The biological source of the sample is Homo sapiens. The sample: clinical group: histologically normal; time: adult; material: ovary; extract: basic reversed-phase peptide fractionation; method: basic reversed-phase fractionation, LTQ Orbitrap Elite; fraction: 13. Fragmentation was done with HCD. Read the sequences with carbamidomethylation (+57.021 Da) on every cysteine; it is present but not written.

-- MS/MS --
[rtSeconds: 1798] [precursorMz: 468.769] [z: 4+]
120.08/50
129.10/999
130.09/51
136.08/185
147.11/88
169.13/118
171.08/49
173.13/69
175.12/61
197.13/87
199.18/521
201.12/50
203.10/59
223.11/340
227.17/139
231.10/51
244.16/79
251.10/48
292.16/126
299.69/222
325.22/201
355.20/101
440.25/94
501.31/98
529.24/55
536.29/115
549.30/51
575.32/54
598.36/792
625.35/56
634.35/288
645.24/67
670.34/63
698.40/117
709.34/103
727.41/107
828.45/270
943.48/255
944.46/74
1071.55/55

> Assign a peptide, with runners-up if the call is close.
ILSYKPVKDTEPTRPK
Confidence in the match: near certain

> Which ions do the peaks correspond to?
- y1, 147.11
- y2, 244.16
- y4, 501.31
- y5, 598.36
- y5^2, 299.69
- y6, 727.41
- y7, 828.45
- y8, 943.48
- y9^2, 536.29
- y11^2, 634.35
- y12^2, 698.40
- y14^3, 549.30
- b2, 227.17
- y1-18, 129.10
- y1-17, 130.09
- y6-18^2, 355.20
- y11-18^2, 625.35
- a2, 199.18
- int. PV-28, 169.13
- int. LS-28, 173.13
- int. PV, 197.13
- int. LS, 201.12
- int. TE-28, 203.10
- int. SY-28, 223.11
- int. TE, 231.10
- int. SY, 251.10
- int. YK, 292.16
- int. KPV, 325.22
- int. PVKD, 440.25
- int. PVKDTE, 670.34
- imm(Y), 136.08

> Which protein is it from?
Collagen alpha-1(XII) chain (COL12A1, Q99715), residues 1504 to 1519.